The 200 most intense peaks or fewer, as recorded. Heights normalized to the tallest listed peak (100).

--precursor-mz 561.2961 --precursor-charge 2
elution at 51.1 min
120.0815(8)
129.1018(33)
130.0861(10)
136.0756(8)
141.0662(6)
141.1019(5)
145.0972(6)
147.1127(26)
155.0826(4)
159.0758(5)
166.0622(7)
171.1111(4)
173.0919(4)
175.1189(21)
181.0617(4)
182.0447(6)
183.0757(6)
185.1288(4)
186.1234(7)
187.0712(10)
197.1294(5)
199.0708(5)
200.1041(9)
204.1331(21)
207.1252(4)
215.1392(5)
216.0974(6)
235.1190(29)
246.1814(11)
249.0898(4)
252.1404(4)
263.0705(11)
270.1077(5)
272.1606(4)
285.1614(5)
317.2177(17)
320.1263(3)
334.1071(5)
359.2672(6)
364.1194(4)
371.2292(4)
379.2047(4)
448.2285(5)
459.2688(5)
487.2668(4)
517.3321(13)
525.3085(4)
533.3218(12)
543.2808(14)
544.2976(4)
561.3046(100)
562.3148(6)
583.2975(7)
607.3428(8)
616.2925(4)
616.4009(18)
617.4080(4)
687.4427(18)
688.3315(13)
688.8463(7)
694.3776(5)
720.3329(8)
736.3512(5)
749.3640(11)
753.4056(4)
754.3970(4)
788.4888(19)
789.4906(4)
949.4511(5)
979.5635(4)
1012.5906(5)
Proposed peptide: ADM[Oxidation]TAVSALVK, 99%
Mods: oxidation on M3
Elemental formula: C47H84N12O17S
Monoisotopic mass: 1120.5798 Da
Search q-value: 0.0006
Residues whose order the peaks leave open: A1-D2, S7-A8
Annotated peaks: 147.1127 (y1), 246.1814 (y2), 359.2672 (y3), 517.3321 (y5), 616.4009 (y6), 687.4427 (y7), 788.4888 (y8), 187.0712 (b2), 334.1071 (b3), 129.1018 (y1-H2O), 130.0861 (y1-NH3), 270.1077 (b3-CH4SO), 159.0758 (a2), 272.1606 (int TAV), 320.1263 (int M[Oxidation]TA), 364.1194 (int DM[Oxidation]T), 371.2292 (int VSAL), 617.4080 (y6 13C), 789.4906 (y8 13C)

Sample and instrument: The sample was obtained from Cupriavidus metallidurans CH34. The sample: medium: Tris-buffered mineral salt medium with sodium gluconate. Enzyme: trypsin. Setup: Orbitrap Exploris 480, HCD.